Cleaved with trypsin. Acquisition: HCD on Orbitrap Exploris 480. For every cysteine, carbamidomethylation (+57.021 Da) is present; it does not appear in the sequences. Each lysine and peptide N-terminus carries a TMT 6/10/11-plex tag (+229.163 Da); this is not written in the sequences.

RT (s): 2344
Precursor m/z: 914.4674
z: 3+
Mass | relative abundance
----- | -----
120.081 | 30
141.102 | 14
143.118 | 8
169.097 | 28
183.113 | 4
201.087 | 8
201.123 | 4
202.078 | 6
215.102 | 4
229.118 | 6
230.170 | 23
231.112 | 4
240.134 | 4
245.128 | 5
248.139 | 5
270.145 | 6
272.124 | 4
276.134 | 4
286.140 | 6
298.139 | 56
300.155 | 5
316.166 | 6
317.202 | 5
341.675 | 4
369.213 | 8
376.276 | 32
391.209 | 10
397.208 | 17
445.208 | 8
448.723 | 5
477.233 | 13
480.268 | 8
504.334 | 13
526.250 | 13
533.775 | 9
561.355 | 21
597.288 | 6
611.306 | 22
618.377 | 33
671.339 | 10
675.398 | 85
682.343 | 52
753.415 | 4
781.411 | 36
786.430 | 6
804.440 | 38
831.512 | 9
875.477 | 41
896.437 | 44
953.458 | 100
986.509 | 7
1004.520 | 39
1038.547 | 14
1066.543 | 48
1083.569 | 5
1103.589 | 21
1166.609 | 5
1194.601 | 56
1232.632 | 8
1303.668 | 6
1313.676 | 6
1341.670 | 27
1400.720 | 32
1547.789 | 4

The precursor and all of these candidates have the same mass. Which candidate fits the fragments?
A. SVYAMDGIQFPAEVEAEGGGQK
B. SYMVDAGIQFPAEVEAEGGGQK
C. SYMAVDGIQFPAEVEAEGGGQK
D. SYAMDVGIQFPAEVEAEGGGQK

The answer is C, SYMAVDGIQFPAEVEAEGGGQK.

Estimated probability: 0.99
Ions assigned: 953.458 b7; 675.398 y5; 1194.601 b9; 298.139 int PAE; 682.343 b4; 1066.543 b8; 896.437 b6; 875.477 y7; 1004.520 y8; 804.440 y6; 781.411 b5; 618.377 y4; 376.276 y1; 1400.720 y12; 120.081 imm. F; 169.097 int PA; 1341.670 b10; 230.170 intact tag; 611.306 b3; 561.355 y3; 1103.589 y9; 397.208 int PAEV; 141.102 int PA-CO; 1038.547 a8; 526.250 int PAEVE; 504.334 y2; 445.208 int FPAE; 201.087 int AE; 480.268 b2; 1232.632 y10; 986.509 y8-H2O; 1313.676 a10; 286.140 int AVD; 229.118 int EV; 1303.668 y11; 786.430 y6-H2O; 597.288 int PAEVEA; 316.166 int FPA; 245.128 int FP; 1166.609 a9; 248.139 int QF-CO; 300.155 int AEV; 317.202 b1; 215.102 int VD; 201.123 int EV-CO; 276.134 int QF; 753.415 a5; 1547.789 y13; 272.124 int VDG